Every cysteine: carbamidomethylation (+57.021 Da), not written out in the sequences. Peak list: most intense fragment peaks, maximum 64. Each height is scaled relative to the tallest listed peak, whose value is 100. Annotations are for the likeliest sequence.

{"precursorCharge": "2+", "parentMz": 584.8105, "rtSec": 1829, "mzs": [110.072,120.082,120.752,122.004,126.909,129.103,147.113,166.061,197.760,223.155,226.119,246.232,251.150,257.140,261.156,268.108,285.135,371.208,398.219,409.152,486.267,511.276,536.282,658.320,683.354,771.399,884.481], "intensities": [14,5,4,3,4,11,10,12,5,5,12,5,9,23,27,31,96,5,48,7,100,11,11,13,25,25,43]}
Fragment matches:
ion	m/z
y1	147.113
y2	261.156
y4	486.267
y6	658.320
y7	771.399
y8	884.481
y9++	511.276
b2	285.135
b3	398.219
b6	683.354
y1-H2O	129.103
a2	257.140
internal-HL-CO	223.155
internal-PQ	226.119
internal-HL	251.150
imm. H	110.072
imm. F	120.082
Call: FHLLGDPQNK
Reliability: 99%
Theoretical neutral mass: 1167.6037 Da
Error: +2.4 ppm
Cleavages seen: 7 of 9
From protein: Sialic acid-binding Ig-like lectin 12 (SIGLEC12, Q96PQ1)
Residues: 93-102
Neutral mass: 1167.606 Da
Residues whose order the peaks leave open: G5-D6, P7-Q8

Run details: The sample was prepared from Homo sapiens. The proteins had been digested by trypsin. Peptides were fragmented with HCD.